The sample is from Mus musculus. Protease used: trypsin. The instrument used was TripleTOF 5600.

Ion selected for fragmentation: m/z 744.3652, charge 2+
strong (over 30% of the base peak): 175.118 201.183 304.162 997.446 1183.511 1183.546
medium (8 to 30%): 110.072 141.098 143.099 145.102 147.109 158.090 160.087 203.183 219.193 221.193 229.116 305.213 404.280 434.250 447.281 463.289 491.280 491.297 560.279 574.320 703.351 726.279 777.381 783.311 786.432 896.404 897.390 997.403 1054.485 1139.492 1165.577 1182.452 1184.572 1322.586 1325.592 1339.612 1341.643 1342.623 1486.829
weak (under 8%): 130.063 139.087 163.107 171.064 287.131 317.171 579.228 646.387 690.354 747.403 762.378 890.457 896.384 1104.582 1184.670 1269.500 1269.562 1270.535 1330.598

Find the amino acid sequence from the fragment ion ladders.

Precursor at m/z 744.3652 and 2+, hence neutral mass 1486.716 Da.

y-ion series, C-terminus onward, starting at 19.018 (water plus a proton):
y1 175.118: +156.100 = R
y2 304.162: +129.044 = E
y4 579.228: +275.066 = a mass that would fit C(+57.02) + D
y5 726.279: +147.051 = F
y6 783.311: +57.032 = G
y7 896.384: +113.073 = L/I
y8 997.446: +101.062 = T
Going from the last y ion to the whole peptide (MH+): 490.28 = W with the terminal +304.21

With a proton (1.007) as the starting point, the b ladder from the N-terminus reads:
b1 491.297: +490.290 = W with the terminal +304.21
b 1184.572: +693.275 = residues not identified by this step
The last b ion falls 285.14 short of MH+ minus water, which corresponds to a mass that would fit E + R, or V + W

Partial sequence: [+304.2054]-WTLGF[gap 275.066]ER. L stands for leucine or isoleucine, which have the same mass.

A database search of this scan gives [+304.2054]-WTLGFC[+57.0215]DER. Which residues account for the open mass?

Gap 275.066 -> C[+57.0215]D (275.058)
Calculated mass 1486.718 Da; observed 1486.716 Da.

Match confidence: 0.99
Annotated peaks: 158.090 [y1-NH3]; 175.118 [y1]; 287.131 [y2-NH3]; 304.162 [y2]; 305.213 [intact tag]; 463.289 [a1]; 491.297 [b1]; 574.320 [b2-H2O]; 579.228 [y4]; 726.279 [y5]; 783.311 [y6]; 896.384 [y7]; 997.446 [y8]; 1184.572 [b7]